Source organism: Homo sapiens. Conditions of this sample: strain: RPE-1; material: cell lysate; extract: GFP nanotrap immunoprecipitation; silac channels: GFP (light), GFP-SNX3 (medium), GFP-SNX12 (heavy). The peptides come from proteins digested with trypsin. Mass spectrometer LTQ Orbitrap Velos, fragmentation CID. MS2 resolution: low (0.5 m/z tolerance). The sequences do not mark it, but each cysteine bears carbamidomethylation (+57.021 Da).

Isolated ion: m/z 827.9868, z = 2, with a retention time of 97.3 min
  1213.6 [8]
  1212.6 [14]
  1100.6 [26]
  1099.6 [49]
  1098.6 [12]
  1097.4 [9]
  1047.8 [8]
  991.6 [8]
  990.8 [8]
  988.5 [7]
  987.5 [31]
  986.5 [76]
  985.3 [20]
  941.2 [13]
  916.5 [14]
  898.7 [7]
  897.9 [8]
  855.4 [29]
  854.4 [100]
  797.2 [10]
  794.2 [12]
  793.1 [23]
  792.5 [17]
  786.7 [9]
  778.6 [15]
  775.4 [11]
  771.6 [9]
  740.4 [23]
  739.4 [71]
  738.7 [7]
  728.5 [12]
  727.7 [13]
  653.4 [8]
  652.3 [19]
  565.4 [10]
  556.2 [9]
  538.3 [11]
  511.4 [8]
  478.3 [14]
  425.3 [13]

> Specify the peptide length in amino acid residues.
The peptide is 15 residues long.

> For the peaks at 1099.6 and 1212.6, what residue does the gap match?
Delta = 113.0; match: leucine or isoleucine (L/I) (residue mass 113.1).

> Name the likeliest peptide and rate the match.
LSLELLK(+4)DSSSPSLR(+6)
Chance of being right: 99%

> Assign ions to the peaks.
mz,ion
425.3,b(4)-H2O
478.3,y(4)
538.3,b(5)-H2O
556.2,b(5)
565.4,y(5)
652.3,y(6)
653.4,y(6) isotope
739.4,y(7)
740.4,y(7) isotope
771.6,y(14)^2+
854.4,y(8)
855.4,y(8) isotope
916.5,b(8)
986.5,y(9)
987.5,y(9) isotope
1099.6,y(10)
1100.6,y(10) isotope
1212.6,y(11)
1213.6,y(11) isotope

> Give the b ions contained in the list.
b5 and b8.